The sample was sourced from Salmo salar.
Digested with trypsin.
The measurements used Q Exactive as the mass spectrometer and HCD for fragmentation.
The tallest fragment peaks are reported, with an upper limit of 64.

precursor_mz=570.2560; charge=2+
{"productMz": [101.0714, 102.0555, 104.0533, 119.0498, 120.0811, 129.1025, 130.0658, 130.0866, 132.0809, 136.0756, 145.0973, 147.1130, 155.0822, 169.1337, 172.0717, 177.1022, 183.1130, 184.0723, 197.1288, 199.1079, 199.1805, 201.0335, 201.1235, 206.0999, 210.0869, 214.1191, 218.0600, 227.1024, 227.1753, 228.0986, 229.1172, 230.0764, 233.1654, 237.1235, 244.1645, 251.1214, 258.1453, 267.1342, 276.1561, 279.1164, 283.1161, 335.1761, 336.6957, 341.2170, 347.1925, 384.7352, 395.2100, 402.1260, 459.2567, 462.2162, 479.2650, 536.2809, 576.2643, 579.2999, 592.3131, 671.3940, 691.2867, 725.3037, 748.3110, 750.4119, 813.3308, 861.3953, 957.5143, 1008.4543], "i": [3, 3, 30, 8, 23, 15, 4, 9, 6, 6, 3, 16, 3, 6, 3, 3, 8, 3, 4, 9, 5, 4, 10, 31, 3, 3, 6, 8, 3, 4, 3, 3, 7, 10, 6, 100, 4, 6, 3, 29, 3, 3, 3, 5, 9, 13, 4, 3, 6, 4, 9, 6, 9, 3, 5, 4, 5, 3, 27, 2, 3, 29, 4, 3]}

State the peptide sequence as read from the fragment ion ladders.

Precursor m/z 570.2560 at 2+ works out to 1138.497 Da neutral mass.

y ions read from the C-terminal end; the starting point is water plus a proton (19.018):
y1 147.1130: +128.0952 = K
y2 276.1561: +129.0431 = E
y3 347.1925: +71.0364 = A
y4 462.2162: +115.0237 = D
y5 576.2643: +114.0481 = N
y6 691.2867: +115.0224 = D
y7 748.3110: +57.0243 = G
y8 861.3953: +113.0843 = L/I
y9 1008.4543: +147.0590 = F
Intact peptide (MH+) less the final y ion: 131.05 = M

matched_peptide = MFLGDNDAEK; calculated_mass = 1138.496 Da. Caveat: nothing in these steps tells L from I.

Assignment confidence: very strong
Assignments: 147.1130: y1, 276.1561: y2, 347.1925: y3, 462.2162: y4, 576.2643: y5, 691.2867: y6, 748.3110: y7, 861.3953: y8, 1008.4543: y9, 279.1164: b2, 129.1025: y1-18, 130.0866: y1-17, 258.1453: y2-18, 251.1214: a2, 230.0764: internal DN, 402.1260: internal GDND, 102.0555: E immonium, 104.0533: M immonium, 120.0811: F immonium